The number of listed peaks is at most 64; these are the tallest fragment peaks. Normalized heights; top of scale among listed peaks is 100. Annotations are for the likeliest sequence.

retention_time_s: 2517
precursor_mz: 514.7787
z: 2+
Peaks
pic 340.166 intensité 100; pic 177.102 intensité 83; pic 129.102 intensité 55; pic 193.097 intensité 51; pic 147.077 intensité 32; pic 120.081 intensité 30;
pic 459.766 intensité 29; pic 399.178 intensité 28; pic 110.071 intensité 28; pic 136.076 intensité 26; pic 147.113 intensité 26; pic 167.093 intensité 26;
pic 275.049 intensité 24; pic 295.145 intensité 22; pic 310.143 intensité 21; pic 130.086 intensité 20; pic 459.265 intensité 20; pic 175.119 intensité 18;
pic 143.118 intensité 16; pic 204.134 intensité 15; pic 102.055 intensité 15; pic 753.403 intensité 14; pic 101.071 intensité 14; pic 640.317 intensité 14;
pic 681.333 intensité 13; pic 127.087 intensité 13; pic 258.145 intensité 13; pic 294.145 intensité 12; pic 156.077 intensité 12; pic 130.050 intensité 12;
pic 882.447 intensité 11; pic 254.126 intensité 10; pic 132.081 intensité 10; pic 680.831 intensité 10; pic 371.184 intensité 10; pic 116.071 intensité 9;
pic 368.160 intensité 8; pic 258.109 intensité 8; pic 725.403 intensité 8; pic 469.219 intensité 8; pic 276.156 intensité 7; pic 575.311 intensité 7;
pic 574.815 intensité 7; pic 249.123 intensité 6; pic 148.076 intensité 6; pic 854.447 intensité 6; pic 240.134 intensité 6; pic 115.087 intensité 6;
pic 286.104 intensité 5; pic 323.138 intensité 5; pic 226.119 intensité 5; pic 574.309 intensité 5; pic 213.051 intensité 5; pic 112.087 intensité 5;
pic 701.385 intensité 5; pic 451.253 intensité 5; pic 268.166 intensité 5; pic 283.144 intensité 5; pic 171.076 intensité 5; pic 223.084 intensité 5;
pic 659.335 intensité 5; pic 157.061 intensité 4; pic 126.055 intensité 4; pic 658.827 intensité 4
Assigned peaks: [(129.10, "y1-H2O"), (147.11, "y1"), (130.09, "y1-NH3"), (102.06, "E immonium"), (753.40, "b7"), (640.32, "b6"), (258.15, "y2-H2O"), (882.45, "b8"), (725.40, "a7"), (276.16, "y2"), (854.45, "a8"), (112.09, "R-NH3 immonium"), (701.39, "y7")]
Peptide: (+57.02)-NRPGSALEK (very weak)
Neutral mass: 1027.543 Da

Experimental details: Species: Homo sapiens. The study evaluates tape stripping of the stratum corneum as a non-invasive way to profile the skin proteome in actinic keratosis. Tape strips from lesional and normal skin of five patients were analysed by label-free LC-MS/MS, each in two technical replicate injections. The sample: material: skin stratum corneum (tape strip); clinical group: actinic keratosis lesion. Cleavage enzyme: trypsin. Acquisition details: instrument Q Exactive, fragmentation HCD.